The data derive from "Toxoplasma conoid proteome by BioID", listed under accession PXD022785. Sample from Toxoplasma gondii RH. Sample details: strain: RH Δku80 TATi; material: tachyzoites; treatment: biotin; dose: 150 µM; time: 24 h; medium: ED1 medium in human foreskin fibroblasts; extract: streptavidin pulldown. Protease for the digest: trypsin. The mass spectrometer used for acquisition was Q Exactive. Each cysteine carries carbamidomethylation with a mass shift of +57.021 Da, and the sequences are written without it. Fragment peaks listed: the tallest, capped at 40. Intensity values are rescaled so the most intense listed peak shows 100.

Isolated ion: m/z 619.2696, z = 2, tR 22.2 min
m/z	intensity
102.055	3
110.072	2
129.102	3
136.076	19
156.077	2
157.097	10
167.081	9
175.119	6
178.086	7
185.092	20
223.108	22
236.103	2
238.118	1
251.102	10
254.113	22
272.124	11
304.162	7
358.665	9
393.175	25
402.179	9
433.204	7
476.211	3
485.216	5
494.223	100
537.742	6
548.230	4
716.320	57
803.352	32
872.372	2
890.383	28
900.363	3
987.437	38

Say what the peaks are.
y1 = 175.119 | y2 = 304.162 | y3 = 433.204 | y4 = 548.230 | y6 = 716.320 | y6^2 = 358.665 | y7 = 803.352 | y7^2 = 402.179 | y8 = 890.383 | y9 = 987.437 | y9^2 = 494.223 | y10^2 = 537.742 | b2 = 251.102 | y7-H2O^2 = 393.175 | y8-H2O = 872.372 | y9-H2O^2 = 485.216 | a2 = 223.108 | internal SP-CO = 157.097 | internal SP-H2O = 167.081 | internal SP = 185.092 | internal SPS-H2O = 254.113 | internal SPS = 272.124 | imm(E) = 102.055 | imm(Y) = 136.076

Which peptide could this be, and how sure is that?
YSPSSPADEER
Posterior probability: 99%

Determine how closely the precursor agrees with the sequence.
The calculated m/z is 619.2702, so the error is -1.0 ppm.

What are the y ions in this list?
y1, y2, y3, y4, y6, y7, y8, y9 and y10.

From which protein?
Putative integral membrane protein (BN1205_094970, B9PJV3), residues 145 to 155.

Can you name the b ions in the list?
b2.